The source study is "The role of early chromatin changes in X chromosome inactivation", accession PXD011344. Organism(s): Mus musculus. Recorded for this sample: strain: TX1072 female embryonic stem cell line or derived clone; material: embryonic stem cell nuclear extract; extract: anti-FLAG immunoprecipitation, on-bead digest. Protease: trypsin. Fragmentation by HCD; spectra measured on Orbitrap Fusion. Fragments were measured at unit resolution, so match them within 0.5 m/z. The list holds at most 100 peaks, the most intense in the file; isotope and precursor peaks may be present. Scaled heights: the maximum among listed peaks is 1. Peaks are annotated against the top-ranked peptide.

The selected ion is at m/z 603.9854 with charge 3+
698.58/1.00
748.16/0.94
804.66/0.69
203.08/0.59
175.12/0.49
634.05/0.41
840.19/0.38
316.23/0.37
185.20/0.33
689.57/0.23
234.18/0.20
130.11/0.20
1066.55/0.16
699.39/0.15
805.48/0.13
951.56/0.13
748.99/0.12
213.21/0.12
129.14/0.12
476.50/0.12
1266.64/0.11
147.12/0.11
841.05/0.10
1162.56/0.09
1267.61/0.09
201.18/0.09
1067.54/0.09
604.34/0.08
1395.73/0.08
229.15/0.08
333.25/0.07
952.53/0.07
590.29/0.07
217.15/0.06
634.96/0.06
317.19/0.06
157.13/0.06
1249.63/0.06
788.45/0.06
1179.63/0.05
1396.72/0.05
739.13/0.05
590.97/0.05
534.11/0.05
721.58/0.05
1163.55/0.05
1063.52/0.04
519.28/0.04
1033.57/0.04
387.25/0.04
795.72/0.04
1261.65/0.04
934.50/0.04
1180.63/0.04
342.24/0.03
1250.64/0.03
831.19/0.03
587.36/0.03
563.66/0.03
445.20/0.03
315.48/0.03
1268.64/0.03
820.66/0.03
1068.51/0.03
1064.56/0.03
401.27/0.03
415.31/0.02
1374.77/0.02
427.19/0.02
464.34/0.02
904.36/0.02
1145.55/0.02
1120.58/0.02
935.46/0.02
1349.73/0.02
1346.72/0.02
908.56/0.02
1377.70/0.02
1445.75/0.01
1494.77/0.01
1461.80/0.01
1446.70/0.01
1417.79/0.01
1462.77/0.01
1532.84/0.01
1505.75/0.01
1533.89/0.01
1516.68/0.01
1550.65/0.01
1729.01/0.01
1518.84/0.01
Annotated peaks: y1 at 147.12; y2 at 234.18; y3 at 333.25; y5 at 519.28; y7 at 788.45; y8 at 951.56; y8(2+) at 476.50; y9 at 1066.55; y10 at 1179.63; y10(2+) at 590.29; y11 at 1266.64; y11(2+) at 634.05; y12 at 1395.73; y12(2+) at 698.58; y13 at 1494.77; y13(2+) at 748.16; y14(2+) at 804.66; y15(2+) at 840.19; b2 at 203.08; b4 at 415.31; y1-H2O at 129.14; y1-NH3 at 130.11; y2-NH3 at 217.15; y4-NH3 at 445.20; y8-NH3 at 934.50; y10-NH3 at 1162.56; y11-NH3 at 1249.63; y12-H2O(2+) at 689.57; a2 at 175.12; a4 at 387.25; y8-NH3 iso1 at 935.46; y8 iso1 at 952.53; y9 iso1 at 1067.54; y10-NH3 iso1 at 1163.55; y10 iso1 at 1180.63; y11-NH3 iso1 at 1250.64; y11 iso1 at 1267.61; y12 iso1 at 1396.72
Hits: {"MALVESLDYLRGEVSK": "high"}
Modified residues: none
Chemical formula: C79H132N20O26S
Theoretical neutral mass: 1808.9342 Da
Explained intensity: 73%
Organism: Mus musculus
Observed mass: 1808.934 Da
Order taken from the database: L10-R11, G12-E13